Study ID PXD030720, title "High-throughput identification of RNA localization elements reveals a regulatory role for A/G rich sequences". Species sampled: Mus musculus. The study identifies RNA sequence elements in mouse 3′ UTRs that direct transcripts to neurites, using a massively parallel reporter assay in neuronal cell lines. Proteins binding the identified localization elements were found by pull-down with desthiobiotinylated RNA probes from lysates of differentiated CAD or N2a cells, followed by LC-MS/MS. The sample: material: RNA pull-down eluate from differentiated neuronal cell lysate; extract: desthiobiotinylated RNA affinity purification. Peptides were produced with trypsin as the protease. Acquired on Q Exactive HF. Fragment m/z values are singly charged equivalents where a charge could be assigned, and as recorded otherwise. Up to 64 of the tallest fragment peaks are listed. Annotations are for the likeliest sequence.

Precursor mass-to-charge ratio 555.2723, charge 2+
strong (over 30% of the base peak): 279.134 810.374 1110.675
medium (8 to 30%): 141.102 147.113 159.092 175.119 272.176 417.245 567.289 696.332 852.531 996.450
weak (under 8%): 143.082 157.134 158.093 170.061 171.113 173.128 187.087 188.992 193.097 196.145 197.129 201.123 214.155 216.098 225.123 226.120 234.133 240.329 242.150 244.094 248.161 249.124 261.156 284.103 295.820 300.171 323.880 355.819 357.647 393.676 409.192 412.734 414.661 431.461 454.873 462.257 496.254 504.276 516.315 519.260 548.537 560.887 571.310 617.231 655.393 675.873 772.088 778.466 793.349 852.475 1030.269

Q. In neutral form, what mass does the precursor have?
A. M = (m/z − 1.00728) × 2 = 1108.530 Da.

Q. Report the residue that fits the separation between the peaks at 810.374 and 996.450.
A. Between the peaks lies a gap of 186.076, matching tryptophan (W), for which the residue mass is 186.079.

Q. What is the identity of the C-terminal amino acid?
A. That is arginine (R).

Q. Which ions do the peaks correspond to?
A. y1 at 175.119 | y4 at 496.254 | y5 at 567.289 | y6 at 696.332 | y7 at 810.374 | y8 at 996.450 | b2 at 300.171 | y1-NH3 at 158.093 | y7-NH3 at 793.349 | a2 at 272.176 | Imm-W at 159.092

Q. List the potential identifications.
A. IWNEAASYR
Confidence: confident, 99%

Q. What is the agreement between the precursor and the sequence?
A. Calculation gives m/z 555.2724, hence an error of -0.1 ppm.

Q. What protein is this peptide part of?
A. Pseudouridylate synthase PUS7L (Pus7l, Q8CE46), residues 538 to 546.

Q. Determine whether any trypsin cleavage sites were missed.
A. None were missed.